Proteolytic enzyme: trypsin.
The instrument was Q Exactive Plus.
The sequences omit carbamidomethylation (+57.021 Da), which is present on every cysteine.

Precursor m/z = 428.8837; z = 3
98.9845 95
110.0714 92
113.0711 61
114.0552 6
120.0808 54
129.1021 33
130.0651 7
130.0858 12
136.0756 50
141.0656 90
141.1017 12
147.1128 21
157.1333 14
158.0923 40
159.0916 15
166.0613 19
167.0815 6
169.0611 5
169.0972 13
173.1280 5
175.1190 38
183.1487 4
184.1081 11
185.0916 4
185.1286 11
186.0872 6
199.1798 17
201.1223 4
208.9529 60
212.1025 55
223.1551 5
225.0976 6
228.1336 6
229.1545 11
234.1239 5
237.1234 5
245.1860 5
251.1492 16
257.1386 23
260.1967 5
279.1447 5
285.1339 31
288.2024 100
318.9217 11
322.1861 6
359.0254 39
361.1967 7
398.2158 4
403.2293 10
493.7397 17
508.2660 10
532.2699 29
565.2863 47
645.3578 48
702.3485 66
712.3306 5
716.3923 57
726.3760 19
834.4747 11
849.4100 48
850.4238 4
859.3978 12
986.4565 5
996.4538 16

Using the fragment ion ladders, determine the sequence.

The 3+ precursor at m/z 428.8837 corresponds to a neutral mass of 1283.629 Da.

y ladder, read from the C-terminal end, beginning with water plus a proton (19.018):
y1 175.1190: +156.1012 = R
y2 361.1967: +186.0777 = W
y3 508.2660: +147.0693 = F
y4 565.2863: +57.0203 = G
y5 702.3485: +137.0622 = H
y6 849.4100: +147.0615 = F
Taking the last y ion from MH+ leaves 435.23 = a gap of unknown composition

What the steps support is <gap 435.23>FHGFWR; they leave the rest open.

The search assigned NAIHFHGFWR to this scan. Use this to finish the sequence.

435.23 = NAIH (calculated 435.223)
The peptide's calculated mass is 1283.631 Da.

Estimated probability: 0.99
Fragment assignments:
* 110.07 = imm H
* 702.35 = y(5)
* 120.08 = imm F
* 849.41 = y(6)
* 565.29 = y(4)
* 158.09 = a(2)
* 175.12 = y(1)
* 493.74 = y(7)++
* 159.09 = imm W
* 508.27 = y(3)
* 361.20 = y(2)
* 322.19 = int. AIH
* 186.09 = b(2)
* 169.06 = b(2)-NH3
* 398.22 = int. IHF